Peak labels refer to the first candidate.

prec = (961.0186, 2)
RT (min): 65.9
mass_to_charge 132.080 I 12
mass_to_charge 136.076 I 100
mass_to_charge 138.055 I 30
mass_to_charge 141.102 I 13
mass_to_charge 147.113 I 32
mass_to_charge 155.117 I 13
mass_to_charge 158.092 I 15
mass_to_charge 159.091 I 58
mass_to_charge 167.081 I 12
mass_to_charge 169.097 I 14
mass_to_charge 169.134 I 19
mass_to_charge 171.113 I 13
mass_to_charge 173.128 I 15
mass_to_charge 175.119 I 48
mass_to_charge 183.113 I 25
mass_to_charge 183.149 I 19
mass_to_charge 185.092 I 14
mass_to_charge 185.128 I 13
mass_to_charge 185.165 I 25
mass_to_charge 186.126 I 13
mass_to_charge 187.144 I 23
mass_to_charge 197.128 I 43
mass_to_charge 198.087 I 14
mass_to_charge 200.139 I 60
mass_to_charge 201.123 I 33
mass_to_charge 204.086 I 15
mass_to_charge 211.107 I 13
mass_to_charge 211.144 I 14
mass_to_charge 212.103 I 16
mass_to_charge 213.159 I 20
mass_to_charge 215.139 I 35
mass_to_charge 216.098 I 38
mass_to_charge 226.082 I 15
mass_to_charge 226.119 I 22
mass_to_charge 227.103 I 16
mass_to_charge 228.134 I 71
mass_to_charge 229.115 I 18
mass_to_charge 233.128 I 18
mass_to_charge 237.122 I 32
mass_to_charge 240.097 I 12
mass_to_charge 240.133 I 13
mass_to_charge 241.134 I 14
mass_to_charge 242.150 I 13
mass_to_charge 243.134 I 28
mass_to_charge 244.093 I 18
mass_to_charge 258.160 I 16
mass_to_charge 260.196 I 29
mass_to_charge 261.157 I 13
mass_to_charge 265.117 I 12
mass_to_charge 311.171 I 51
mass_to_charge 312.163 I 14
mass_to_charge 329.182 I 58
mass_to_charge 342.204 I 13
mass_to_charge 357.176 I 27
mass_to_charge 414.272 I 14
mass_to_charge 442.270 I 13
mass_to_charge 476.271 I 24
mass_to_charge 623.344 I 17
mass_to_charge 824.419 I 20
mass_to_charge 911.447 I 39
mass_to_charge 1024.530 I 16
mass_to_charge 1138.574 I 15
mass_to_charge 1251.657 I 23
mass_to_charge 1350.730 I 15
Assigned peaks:
147.113: y1
260.196: y2
476.271: y4
623.344: y5
824.419: y7
911.447: y8
1024.530: y9
1138.574: y10
1251.657: y11
1350.730: y12
215.139: b2
329.182: b3
442.270: b4
197.128: b2-H2O
311.171: b3-H2O
187.144: a2
414.272: a4
342.204: int. LEV
357.176: int. NLE
Suggested sequence: LTNLEVLNLSSNFTDLK
Estimated confidence: 99%
Formula: C85H141N21O29
Monoisotopic mass: 1920.0204 Da
Precursor error: +1.2 ppm
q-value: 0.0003
Measured neutral mass: 1920.023 Da
Order not fixed by the main ion series: L1-T2, S11-N12, T14-D15

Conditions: Digest: trypsin. MS/MS fragmentation: HCD.